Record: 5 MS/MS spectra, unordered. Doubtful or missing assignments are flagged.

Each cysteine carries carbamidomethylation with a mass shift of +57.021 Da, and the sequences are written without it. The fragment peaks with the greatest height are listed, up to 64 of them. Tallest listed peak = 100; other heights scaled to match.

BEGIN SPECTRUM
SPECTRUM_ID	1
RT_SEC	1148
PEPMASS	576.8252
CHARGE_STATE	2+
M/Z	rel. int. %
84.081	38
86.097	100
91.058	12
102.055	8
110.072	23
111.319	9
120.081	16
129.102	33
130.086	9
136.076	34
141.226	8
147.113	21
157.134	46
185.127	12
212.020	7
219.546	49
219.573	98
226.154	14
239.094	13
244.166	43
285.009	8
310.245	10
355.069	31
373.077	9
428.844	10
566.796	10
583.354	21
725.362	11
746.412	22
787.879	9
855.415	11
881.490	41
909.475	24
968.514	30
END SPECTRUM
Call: ALIERYYPK
Est. probability: 99%
Peak identities: 84.08 imm(K-NH3), 86.10 imm(L/I), 102.06 imm(E), 129.10 y1-H2O, 130.09 y1-NH3, 136.08 imm(Y), 147.11 y1, 157.13 a2, 185.13 b2, 226.15 y2-H2O, 244.17 y2, 583.35 b5, 746.41 b6, 855.42 y6, 909.48 b7, 968.51 y7

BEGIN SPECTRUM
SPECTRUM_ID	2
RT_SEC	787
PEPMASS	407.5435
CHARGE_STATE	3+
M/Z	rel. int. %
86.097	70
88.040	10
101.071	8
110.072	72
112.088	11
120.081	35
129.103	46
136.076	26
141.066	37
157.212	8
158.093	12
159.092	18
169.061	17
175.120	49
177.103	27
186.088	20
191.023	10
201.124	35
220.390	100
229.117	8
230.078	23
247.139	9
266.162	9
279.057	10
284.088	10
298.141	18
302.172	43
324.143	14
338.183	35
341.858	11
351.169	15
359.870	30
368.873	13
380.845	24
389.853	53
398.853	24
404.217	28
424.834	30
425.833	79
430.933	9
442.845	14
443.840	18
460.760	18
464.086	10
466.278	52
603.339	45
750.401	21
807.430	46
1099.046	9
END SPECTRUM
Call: ANDIGFHKYR
Est. probability: 99%
Peak identities: 86.10 imm(L/I), 88.04 imm(D), 110.07 imm(H), 112.09 imm(R-NH3), 120.08 imm(F), 136.08 imm(Y), 158.09 a2, 169.06 b2-NH3, 175.12 y1, 186.09 b2, 201.12 internal-DI-CO, 229.12 internal-DI, 230.08 internal-ND, 266.16 internal-HK, 284.09 b3-NH3, 302.17 y4 2+, 338.18 y2, 404.22 y6 2+, 460.76 y7 2+, 466.28 y3, 603.34 y4, 750.40 y5, 807.43 y6

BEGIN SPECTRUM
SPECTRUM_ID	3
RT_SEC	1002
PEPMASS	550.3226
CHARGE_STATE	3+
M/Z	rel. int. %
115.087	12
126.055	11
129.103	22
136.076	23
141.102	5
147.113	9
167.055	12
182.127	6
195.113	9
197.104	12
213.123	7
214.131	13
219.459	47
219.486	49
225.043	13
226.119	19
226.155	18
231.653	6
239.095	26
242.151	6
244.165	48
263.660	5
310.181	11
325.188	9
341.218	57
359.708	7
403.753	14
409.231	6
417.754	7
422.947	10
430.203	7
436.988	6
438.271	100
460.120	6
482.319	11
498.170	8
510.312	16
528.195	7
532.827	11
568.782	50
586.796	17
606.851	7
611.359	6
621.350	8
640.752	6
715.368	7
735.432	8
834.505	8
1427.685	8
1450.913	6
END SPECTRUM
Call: GRPKAPQVYTIPPPK
Est. probability: 99%
Peak identities: 129.10 y1-H2O, 136.08 imm(Y), 147.11 y1, 197.10 b2-NH3, 214.13 b2, 226.16 y2-H2O, 244.17 y2, 325.19 internal-PQV, 341.22 y3, 359.71 b7-NH3 2+, 409.23 b8-NH3 2+, 417.75 b8 2+, 438.27 y4, 482.32 a5, 510.31 b5, 735.43 b7, 834.51 b8

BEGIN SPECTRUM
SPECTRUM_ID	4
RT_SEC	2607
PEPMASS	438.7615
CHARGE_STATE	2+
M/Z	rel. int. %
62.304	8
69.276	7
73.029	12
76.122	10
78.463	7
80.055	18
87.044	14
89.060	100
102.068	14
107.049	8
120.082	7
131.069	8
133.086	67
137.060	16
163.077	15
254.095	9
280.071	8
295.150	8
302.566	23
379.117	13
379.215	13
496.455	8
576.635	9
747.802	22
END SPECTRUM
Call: no reliable match

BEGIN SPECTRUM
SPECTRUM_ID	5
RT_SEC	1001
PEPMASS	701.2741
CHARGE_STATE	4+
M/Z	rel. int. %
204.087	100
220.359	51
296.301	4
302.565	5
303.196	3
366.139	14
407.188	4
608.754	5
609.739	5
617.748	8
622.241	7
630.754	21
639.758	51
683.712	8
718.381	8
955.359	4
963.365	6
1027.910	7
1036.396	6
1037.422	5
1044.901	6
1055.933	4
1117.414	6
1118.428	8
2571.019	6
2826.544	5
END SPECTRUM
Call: unknown

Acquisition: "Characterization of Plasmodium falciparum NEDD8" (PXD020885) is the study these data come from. Derived from Saccharomyces cerevisiae. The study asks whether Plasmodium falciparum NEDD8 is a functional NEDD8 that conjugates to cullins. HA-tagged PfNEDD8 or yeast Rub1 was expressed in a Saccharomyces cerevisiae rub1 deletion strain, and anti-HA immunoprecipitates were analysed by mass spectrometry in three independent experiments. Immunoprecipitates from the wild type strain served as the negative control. Conditions of this sample: strain: BY4741; material: anti-HA immunoprecipitate of cell lysate; genotype: wild type; treatment: anti-HA immunoprecipitation; medium: YPD; extract: in-gel tryptic digest. Protease used: trypsin. The instrument in this experiment was Q Exactive HF; ions were fragmented by HCD.